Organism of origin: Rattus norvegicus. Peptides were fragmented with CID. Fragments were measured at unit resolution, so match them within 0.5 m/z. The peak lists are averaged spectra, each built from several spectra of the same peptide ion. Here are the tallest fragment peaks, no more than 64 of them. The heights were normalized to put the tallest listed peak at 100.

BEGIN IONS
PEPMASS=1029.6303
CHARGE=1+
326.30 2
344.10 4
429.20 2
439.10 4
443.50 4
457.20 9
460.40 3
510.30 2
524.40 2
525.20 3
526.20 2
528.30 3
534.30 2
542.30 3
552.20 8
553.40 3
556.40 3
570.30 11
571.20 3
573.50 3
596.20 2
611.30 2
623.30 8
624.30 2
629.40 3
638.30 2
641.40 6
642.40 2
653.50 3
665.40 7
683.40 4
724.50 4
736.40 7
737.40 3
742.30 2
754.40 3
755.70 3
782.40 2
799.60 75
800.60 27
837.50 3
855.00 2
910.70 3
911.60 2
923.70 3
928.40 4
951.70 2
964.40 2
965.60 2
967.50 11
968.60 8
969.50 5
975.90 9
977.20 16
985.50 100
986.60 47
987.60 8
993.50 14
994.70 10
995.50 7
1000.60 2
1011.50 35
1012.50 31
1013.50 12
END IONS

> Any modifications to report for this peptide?
No, none.

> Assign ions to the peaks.
b4+	457.20
b5-H2O+	552.20
b5+	570.30
b5+ 13C	571.20
y7+	799.60
y7+ 13C	800.60
prec-H2O+	1011.50

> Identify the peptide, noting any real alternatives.
TEIIILATR - 0.99

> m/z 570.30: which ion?
m/z 570.30, ion b5+, the first 5 residues (TEIII), charge 1+.

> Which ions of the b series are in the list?
b4 and b5.

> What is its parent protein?
Small ribosomal subunit protein uS3 (Rps3, P62909), residues 46 to 54.